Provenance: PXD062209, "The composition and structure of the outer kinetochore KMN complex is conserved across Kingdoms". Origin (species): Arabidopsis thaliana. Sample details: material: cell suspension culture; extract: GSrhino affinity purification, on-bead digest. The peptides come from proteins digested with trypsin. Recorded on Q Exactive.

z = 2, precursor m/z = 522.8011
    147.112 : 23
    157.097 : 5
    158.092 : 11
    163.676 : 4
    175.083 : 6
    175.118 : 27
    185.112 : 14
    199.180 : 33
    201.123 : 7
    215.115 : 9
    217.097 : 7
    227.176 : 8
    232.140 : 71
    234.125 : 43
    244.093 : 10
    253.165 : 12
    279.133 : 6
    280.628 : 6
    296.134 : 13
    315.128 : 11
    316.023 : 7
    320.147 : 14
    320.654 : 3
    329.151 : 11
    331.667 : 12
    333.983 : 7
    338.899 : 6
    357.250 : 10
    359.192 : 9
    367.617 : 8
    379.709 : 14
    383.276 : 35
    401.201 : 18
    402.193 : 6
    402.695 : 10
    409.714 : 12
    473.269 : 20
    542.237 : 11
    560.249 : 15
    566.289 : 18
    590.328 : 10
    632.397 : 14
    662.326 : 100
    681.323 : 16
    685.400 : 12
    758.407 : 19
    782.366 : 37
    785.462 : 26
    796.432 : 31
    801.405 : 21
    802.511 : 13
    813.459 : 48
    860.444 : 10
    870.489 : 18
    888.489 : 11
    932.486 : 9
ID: LLRPGFEGR
Assignment confidence: medium
Runners-up: none in contention
Precursor neutral mass: 1043.588 Da
Explained peaks: [(662.326, "y6"), (232.140, "y2"), (813.459, "b7"), (383.276, "b3"), (199.180, "a2"), (796.432, "b7-NH3"), (175.118, "y1"), (785.462, "a7"), (801.405, "y7-NH3"), (870.489, "b8"), (401.201, "y7-NH3++"), (409.714, "y7++"), (331.667, "y6++"), (158.092, "y1-NH3"), (215.115, "y2-NH3"), (227.176, "b2")]